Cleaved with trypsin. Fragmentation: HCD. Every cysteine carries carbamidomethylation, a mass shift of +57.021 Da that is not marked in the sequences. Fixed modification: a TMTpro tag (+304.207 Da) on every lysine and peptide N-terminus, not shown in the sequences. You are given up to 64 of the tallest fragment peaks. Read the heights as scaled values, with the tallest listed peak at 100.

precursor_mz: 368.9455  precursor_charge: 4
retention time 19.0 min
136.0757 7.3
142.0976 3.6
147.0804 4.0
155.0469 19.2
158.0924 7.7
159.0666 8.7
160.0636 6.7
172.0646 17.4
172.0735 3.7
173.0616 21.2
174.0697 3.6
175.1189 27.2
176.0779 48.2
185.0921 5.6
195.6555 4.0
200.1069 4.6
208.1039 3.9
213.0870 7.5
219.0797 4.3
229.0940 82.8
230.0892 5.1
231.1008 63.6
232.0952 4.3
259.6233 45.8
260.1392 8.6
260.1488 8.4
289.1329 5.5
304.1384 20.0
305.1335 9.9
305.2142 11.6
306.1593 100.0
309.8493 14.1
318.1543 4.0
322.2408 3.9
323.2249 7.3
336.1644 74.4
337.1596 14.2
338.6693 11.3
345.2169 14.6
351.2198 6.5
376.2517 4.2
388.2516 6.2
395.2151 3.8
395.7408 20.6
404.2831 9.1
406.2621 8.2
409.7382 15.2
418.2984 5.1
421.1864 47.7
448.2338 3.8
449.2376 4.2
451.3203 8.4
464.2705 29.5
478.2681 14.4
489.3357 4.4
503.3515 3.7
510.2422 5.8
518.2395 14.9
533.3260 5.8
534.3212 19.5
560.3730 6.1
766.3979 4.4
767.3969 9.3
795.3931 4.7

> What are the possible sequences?
IDREHPDMR (0.99)

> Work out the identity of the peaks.
158.0924: y1-NH3, 175.1189: y1, 259.6233: y4++, 289.1329: y2-NH3, 305.2142: intact tag, 306.1593: y2, 345.2169: b3++, 409.7382: b4++, 418.2984: b1, 421.1864: y3, 478.2681: b5++, 518.2395: y4, 533.3260: b2

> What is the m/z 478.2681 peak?
For m/z 478.2681, the assignment is b5++: the first 5 residues (IDREH), charge 2+.

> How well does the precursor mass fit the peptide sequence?
The theoretical value, m/z 368.9454, yields a relative error of +0.2 ppm.

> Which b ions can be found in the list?
b1, b2, b3, b4 and b5.

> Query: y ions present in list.
y1, y2, y3 and y4.